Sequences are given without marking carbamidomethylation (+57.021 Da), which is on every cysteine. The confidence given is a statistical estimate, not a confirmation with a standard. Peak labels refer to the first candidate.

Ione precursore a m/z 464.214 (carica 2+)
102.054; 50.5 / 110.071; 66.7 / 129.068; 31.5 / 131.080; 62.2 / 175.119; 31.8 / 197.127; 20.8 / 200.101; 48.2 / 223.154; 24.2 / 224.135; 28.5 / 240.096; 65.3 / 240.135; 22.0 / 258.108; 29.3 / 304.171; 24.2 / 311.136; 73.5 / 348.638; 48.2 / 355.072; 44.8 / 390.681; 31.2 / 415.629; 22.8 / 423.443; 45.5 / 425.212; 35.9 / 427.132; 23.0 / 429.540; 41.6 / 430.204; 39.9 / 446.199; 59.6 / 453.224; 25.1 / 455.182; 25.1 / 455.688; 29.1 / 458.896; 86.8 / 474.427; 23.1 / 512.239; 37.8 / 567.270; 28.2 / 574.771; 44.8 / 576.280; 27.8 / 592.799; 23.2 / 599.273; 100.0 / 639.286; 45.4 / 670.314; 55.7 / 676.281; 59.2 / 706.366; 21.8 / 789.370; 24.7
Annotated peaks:
a1	102.054
y1	175.119
b2-H2O	240.096
b2	258.108
b3-H2O	311.136
y7-H2O++	390.681
y3	425.212
y4	512.239
y5	599.273
y6	670.314
Top hit: EQASSYSR 99%
Mods: none
Theoretical neutral mass: 926.4094 Da
Share of listed intensity explained: 31%
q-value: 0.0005
From protein: Mitochondrial potassium channel (CCDC51, Q96ER9)
Location: 250-257
Order taken from the database: E1-Q2, Y6-S7

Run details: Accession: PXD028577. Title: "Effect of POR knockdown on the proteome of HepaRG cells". Sample organism: Homo sapiens. Recorded for this sample: strain: HepaRG; material: differentiated HepaRG cells; genotype: vector control. The sample was digested using trypsin. The peptides were measured on 6550 iFunnel Q-TOF LC/MS.